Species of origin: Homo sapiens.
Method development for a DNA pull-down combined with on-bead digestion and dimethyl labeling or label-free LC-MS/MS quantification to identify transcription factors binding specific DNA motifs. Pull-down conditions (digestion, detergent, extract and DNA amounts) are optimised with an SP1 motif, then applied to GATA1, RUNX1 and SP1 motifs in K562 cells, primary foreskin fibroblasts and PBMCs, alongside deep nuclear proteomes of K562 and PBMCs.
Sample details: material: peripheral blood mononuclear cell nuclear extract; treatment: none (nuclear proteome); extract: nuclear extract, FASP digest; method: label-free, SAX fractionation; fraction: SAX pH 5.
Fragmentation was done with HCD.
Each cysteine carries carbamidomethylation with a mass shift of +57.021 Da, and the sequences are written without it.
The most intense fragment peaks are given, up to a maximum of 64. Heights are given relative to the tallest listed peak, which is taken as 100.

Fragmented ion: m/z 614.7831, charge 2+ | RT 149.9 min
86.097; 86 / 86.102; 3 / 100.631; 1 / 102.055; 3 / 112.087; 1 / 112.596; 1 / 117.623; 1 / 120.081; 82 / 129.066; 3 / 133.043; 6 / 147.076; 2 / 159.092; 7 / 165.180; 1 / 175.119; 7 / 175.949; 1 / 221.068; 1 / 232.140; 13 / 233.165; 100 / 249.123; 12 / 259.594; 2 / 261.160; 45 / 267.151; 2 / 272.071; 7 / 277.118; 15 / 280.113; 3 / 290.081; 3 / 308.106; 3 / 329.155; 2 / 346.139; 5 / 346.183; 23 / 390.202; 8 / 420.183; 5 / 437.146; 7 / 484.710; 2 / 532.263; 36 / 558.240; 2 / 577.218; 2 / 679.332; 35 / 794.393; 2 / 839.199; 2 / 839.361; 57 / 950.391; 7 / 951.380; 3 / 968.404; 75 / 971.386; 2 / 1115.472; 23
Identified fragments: 86.097 -> L/I immonium | 102.055 -> E immonium | 112.087 -> R-NH3 immonium | 120.081 -> F immonium | 133.043 -> C(cam) immonium | 159.092 -> W immonium | 175.119 -> y_1+ | 232.140 -> y_2+ | 233.165 -> a_2+ | 249.123 -> int(FE-CO) | 261.160 -> b_2+ | 272.071 -> int(EC-H2O) | 277.118 -> int(FE) | 280.113 -> int(CF-CO) | 290.081 -> int(EC) | 308.106 -> int(CF) | 329.155 -> y_3-NH3+ | 346.183 -> y_3+ | 390.202 -> b_3+ | 420.183 -> y_6++ | 437.146 -> int(FEC) | 484.710 -> y_7++ | 532.263 -> y_4+ | 558.240 -> y_8++ | 679.332 -> y_5+ | 839.361 -> y_6+ | 950.391 -> y_7-H2O+ | 951.380 -> y_7-NH3+ | 968.404 -> y_7+ | 1115.472 -> y_8+
Top hit: IFECFWNGR
Match probability: 99%
Other possibilities: none in contention
Molecular formula: C57H77N15O14S
Theoretical neutral mass: 1227.5495 Da
Intensity explained: 95%
Backbone bonds with an ion: 8 of 8
From protein: Structural maintenance of chromosomes flexible hinge domain-containing protein 1 (SMCHD1, A6NHR9)
Residues: 471-479
Taxon: Homo sapiens
Neutral mass: 1227.552 Da
Residues the ladder does not order: none